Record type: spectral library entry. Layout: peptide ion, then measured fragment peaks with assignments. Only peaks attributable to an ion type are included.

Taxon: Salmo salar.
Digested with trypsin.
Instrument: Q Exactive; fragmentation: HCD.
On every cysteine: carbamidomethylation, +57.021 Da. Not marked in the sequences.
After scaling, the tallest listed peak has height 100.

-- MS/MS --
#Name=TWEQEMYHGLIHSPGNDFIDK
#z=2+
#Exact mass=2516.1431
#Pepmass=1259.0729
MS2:
(905.437,100.0) <y8>
(288.134,74.6) <b2>
(1388.611,60.2) <b11>
(992.461,55.8) <y9>
(262.139,51.9) <y2>
(260.139,45.8) <a2>
(384.149,42.5) <internal-PGND>
(1129.523,41.1) <y10>
(147.113,39.4) <y1>
(522.288,38.4) <y4>
(110.071,38.3) <imm H>
(1276.544,35.1) <b10 isotope>
(129.102,34.4) <y1-H2O>
(240.097,34.3) <internal-EQ-H2O>
(269.123,29.6) <internal-PGN>
(1612.714,28.9) <b13>
(1105.446,27.1) <b8>
(1250.565,26.9) <parent-NH3++>
(1549.768,25.7) <y14>
(1275.531,22.4) <b10>
(258.109,22.3) <internal-EQ>
(136.075,20.8) <imm Y>
(375.223,20.5) <y3>
(887.420,20.3) <y8-H2O>
(387.149,20.2) <internal-EQE>
Confidence in the match: secure